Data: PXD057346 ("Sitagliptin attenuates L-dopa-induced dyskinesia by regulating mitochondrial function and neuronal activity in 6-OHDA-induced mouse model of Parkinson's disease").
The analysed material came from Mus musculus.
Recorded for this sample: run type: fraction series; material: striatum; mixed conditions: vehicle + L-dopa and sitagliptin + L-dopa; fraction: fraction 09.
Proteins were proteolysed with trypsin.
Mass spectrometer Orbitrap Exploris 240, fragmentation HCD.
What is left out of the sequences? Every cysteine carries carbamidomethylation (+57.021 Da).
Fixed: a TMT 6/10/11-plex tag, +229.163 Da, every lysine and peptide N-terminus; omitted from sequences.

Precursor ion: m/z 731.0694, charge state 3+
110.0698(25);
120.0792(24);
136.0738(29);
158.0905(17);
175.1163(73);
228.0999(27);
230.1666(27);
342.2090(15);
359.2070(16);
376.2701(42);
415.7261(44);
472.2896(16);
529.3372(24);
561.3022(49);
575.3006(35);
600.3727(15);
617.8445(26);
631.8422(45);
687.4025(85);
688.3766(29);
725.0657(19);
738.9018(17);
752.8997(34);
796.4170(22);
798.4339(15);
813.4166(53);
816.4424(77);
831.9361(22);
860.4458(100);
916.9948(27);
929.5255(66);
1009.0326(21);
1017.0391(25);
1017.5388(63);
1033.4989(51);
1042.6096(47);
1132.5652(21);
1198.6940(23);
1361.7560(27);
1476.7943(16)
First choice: Q(+0.98)ISRDYGVLLESAGIALR
Confidence: 0.99
Lower-ranked matches: none
Mods: deamidation on Q1
Chemical formula: C94[13C]4H164N25[15N]O30
Precursor mass error: -15.8 ppm
Matched intensity: 79%
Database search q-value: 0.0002
Observed mass: 2190.186 Da
Fragment matches:
y1	175.1163
y5	529.3372
y6	600.3727
y7	687.4025
y8	816.4424
y9	929.5255
y10	1042.6096
y12	1198.6940
y13	1361.7560
y14	1476.7943
y14^2+	738.9018
b1	359.2070
b2	472.2896
b5^2+	415.7261
b8^2+	575.3006
b9^2+	631.8422
b10^2+	688.3766
b11^2+	752.8997
b12^2+	796.4170
b13^2+	831.9361
b14^2+	860.4458
b15^2+	916.9948
y1-NH3	158.0905
y3-NH3	342.2090
y8-H2O	798.4339
b5-NH3	813.4166
b7-NH3	1033.4989
b8-NH3	1132.5652
prec-H2O^3+	725.0657
immonium Y	136.0738
cleaved tag	230.1666